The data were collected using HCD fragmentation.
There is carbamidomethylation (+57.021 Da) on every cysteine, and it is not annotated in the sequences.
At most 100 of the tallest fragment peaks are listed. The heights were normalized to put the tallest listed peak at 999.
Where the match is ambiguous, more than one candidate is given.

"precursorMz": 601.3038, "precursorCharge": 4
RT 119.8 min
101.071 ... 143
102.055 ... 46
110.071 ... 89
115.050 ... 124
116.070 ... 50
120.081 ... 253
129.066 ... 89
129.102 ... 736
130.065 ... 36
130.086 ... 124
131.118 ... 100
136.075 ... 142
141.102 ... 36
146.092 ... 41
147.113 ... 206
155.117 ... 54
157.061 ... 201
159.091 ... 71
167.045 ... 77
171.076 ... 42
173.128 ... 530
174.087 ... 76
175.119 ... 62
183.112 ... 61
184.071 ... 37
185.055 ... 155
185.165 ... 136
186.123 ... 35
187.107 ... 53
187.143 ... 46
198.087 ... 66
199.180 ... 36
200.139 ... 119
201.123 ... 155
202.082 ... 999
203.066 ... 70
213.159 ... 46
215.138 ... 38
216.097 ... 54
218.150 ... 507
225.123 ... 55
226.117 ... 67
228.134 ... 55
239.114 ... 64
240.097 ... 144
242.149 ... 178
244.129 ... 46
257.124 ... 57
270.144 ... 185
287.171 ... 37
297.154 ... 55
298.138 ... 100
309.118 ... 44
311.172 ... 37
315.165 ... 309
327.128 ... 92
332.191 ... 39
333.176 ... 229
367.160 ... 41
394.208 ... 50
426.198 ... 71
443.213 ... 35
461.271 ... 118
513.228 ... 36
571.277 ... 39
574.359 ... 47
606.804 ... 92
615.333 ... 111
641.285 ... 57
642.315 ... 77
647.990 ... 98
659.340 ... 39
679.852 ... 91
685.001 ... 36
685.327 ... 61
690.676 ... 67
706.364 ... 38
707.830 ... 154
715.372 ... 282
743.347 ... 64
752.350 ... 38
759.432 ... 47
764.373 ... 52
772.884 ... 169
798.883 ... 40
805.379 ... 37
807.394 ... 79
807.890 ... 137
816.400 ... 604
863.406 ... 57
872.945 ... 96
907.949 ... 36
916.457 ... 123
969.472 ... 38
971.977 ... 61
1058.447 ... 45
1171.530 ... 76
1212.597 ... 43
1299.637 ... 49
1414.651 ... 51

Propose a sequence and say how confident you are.
SNLQQSISDAEQRGENALKDAK - firm, 99%

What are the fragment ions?
147.113: y1, 218.150: y2, 333.176: y3, 461.271: y4, 574.359: y5, 759.432: y7, 615.333: y11²⁺, 679.852: y12²⁺, 715.372: y13²⁺, 772.884: y14²⁺, 816.400: y15²⁺, 872.945: y16²⁺, 916.457: y17²⁺, 202.082: b2, 315.165: b3, 571.277: b5, 690.676: b19³⁺, 129.102: y1-H2O, 130.086: y1-NH3, 200.139: y2-H2O, 201.123: y2-NH3, 706.364: y13-H2O²⁺, 764.373: y14-NH3²⁺, 807.394: y15-H2O²⁺, 807.890: y15-NH3²⁺, 907.949: y17-NH3²⁺, 971.977: y18-NH3²⁺, 184.071: b2-H2O, 185.055: b2-NH3, 297.154: b3-H2O, 298.138: b3-NH3, 426.198: b4-NH3, 641.285: b6-NH3, 174.087: a2, 287.171: a3, 198.087: int QS-H2O, 203.066: int SD, 216.097: int QS, 228.134: int NL, 242.149: int LQ, 244.129: int KD, 257.124: int QQ, 101.071: imm. Q, 102.055: imm. E

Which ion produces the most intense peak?
m/z 202.082 is identified as b2, representing the first 2 residues (SN), charge 1+.

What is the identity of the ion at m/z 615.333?
The ion y11²⁺ accounts for m/z 615.333: the last 11 residues (QRGENALKDAK), charge 2+.

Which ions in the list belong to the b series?
b2, b3, b5 and b19.